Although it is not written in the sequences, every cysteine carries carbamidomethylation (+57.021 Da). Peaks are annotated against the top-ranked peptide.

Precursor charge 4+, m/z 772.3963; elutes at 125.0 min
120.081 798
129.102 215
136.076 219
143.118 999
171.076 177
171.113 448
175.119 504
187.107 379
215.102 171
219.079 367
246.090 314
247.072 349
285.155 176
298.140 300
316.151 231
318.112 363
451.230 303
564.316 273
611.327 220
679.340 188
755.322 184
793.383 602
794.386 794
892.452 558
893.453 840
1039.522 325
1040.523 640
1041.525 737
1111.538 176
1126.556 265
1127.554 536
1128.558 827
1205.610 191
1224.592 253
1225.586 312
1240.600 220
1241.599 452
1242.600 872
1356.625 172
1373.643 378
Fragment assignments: 1205.610 y11, 1224.592 y22++, 215.102 b2 +DV, 316.151 b3 +T, 611.327 b11++, 129.102 y1-H2O, 298.140 b3-H2O, 187.107 a2
Likeliest peptide: DVTLPLEAERPLVTDMTPSLETEMTLGK [low]

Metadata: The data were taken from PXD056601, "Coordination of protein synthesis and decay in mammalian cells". Origin (species): Mus musculus. The protease here was trypsin. MS instrument: Orbitrap Exploris 480 | fragmentation: HCD.